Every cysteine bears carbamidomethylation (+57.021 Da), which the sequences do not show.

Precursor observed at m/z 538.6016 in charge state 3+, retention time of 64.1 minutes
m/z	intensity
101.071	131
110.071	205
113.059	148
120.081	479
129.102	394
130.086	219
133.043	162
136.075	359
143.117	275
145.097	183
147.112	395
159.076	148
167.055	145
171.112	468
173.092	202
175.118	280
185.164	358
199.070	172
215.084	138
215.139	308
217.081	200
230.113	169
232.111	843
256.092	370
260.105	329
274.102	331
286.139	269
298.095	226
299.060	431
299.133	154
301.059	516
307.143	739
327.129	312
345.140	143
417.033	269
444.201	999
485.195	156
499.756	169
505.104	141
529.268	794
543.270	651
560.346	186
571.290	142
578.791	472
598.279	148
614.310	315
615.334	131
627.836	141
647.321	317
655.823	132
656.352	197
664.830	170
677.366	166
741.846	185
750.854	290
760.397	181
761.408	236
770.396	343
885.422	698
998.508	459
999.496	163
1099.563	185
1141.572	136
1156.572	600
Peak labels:
147.112: y1 +K
307.143: y2 +C
444.201: y3 +H
543.270: y4 +V
656.352: y5 +I
770.396: y6 +N
885.422: y7 +D
998.508: y8 +L
499.756: y8^2
1099.563: y9 +T
1156.572: y10 +G
578.791: y10^2
614.310: y11^2 +A
664.830: y12^2 +T
750.854: y14^2 +GD
171.112: b2 +IG
286.139: b3 +D
129.102: y1-H2O
130.086: y1-NH3
655.823: y12-H2O^2
741.846: y14-H2O^2
598.279: b7-H2O
143.117: a2
145.097: int TA-CO
159.076: int GT
173.092: int TA
199.070: int DT-H2O
215.139: int TL
217.081: int DT
230.113: int TAG
256.092: int GDT-H2O
274.102: int GDT
298.095: int HC
345.140: int GDTA
110.071: immonium H
133.043: immonium C(cam)
Putative IDs: {"IGDTAGTLDNIVHCK": "secure"}
Mods: only the fixed ones
Chemical formula: C67H112N20O24S
Mass error: -3.1 ppm
Explained intensity: 60%
Backbone bonds with an ion: 14 of 14
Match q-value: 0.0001
Neutral mass: 1612.783 Da

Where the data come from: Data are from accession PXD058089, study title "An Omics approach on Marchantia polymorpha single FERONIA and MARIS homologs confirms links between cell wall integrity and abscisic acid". The material is from Marchantia polymorpha. The protease used was trypsin. Fragmentation was carried out by HCD, with Q Exactive Plus as the instrument.